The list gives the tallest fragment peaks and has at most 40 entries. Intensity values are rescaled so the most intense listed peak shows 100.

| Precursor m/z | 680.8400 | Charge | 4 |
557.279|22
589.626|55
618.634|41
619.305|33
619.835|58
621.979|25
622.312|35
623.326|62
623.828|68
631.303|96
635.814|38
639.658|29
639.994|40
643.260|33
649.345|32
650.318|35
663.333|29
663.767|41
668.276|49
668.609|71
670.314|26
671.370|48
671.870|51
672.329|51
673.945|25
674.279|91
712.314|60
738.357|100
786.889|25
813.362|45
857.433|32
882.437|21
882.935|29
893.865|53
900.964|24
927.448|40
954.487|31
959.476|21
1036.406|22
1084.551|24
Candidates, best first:
  MEQQPARPPQPSQPPPPPPPM(ox)PFR | about even, 60%
Peaks accounted for: y(11)++ = 623.326, y(11)++ isotope = 623.828, y(5) = 663.333, b(6)-NH3 = 668.276, b(13)++ = 738.357, b(14)++ = 786.889, y(7) = 857.433, y(8) = 954.487

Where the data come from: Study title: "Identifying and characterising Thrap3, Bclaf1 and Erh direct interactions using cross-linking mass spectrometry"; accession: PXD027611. Derived from Mus musculus. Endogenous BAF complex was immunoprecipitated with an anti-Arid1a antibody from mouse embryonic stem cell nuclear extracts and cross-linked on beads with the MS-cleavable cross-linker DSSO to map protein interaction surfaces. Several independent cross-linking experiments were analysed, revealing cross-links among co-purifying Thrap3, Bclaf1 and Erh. Sample conditions: strain: mouse embryonic stem cells; material: nuclear extract; treatment: DSSO cross-linking; extract: anti-ARID1A immunoprecipitation, high-pH reversed-phase fractionated. Digestion protease: trypsin. Instrument: Orbitrap Fusion Lumos, CID.